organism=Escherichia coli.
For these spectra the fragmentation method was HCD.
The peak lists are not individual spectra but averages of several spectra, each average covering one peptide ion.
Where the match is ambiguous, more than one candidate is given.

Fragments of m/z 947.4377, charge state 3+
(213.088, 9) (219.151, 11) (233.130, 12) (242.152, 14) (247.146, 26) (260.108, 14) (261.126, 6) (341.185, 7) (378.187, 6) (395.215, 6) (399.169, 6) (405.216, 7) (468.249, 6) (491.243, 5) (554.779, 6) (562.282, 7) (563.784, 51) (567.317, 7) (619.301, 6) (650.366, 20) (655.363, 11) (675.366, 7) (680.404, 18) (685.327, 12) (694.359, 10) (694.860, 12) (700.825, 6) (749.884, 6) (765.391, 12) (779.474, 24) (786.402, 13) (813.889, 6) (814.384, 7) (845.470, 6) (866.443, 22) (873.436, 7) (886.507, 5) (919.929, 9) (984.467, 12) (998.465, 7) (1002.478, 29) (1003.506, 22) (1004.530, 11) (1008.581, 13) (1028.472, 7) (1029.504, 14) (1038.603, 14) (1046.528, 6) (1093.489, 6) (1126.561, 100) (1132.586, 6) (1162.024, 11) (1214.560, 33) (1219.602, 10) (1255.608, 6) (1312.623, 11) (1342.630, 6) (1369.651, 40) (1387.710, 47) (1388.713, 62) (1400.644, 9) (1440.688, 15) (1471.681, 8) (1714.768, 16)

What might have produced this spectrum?
GIAYLHMSEPDWAGGEPYTDAFREK (99%)

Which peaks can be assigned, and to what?
m/z 1126.561: y9
m/z 563.784: y9(2+)
m/z 1369.651: y12
m/z 1214.560: b11
m/z 1002.478: b9
m/z 866.443: y7
m/z 650.366: y5
m/z 1714.768: b16
m/z 1440.688: y13
m/z 242.152: b3
m/z 1029.504: y8
m/z 786.402: b7
m/z 685.327: y12(2+)
m/z 765.391: y6
m/z 233.130: int(PY-CO)
m/z 1312.623: y11
m/z 1162.024: y20(2+)
m/z 655.363: b6
m/z 1400.644: b12
m/z 213.088: int(PD)
m/z 919.929: y16(2+)
m/z 1471.681: b13
m/z 405.216: b4
m/z 814.384: y14(2+) isotope
m/z 873.436: b8
m/z 399.169: int(PDW)
m/z 554.779: y9-H2O(2+)
m/z 261.126: int(PY)
m/z 813.889: y14(2+)
m/z 1093.489: y19(2+)
m/z 1255.608: y10
m/z 700.825: b12(2+)
m/z 619.301: y10-H2O(2+)

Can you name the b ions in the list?
b3, b4, b6, b7, b8, b9, b11, b12, b13 and b16.